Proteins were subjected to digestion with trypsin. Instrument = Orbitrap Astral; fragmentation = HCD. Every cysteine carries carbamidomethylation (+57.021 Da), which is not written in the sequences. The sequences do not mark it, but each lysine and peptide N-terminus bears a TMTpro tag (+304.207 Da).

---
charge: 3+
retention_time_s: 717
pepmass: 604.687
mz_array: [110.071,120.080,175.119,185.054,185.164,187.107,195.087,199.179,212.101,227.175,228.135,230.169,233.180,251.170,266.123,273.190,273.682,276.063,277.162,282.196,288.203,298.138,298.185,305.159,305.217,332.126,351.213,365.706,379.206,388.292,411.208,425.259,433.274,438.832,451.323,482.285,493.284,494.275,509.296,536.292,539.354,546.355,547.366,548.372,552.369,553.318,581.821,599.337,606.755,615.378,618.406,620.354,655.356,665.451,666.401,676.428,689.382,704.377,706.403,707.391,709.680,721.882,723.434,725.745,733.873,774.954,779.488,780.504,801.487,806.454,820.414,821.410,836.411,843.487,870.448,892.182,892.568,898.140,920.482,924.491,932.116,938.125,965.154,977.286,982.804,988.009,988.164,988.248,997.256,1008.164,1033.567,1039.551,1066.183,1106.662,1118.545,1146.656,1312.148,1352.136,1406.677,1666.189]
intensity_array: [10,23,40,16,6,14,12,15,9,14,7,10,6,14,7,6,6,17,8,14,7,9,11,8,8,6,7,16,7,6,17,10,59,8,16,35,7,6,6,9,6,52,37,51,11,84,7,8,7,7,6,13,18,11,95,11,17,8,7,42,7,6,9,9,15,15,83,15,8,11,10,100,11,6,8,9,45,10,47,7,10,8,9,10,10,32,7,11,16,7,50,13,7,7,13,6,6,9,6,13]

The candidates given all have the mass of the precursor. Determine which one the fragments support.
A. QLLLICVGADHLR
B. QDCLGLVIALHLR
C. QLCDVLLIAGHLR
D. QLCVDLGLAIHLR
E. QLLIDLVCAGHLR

QLCDVLLIAGHLR, option C.

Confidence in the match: 0.99
Ion assignments:
b4: 821.410
y6: 666.401
y5: 553.318
y7: 779.488
b1: 433.274
b2: 546.355
b6: 1033.567
b5: 920.482
y8: 892.568
y1: 175.119
y4: 482.285
int. CD: 276.063
int. LL-CO: 199.179
int. LL: 227.175
int. GH: 195.087
y3: 425.259
H immonium: 110.071
y5-NH3: 536.292
y5 2+: 277.162
y2: 288.203
int. AGH: 266.123
y10: 1106.662
int. IAGH: 379.206
b7: 1146.656
Another precursor seems to contribute: DLSSVQTLLTK [z=3] - y2 552.369, b3 620.354, y3 665.451, b4 707.391, b5 806.454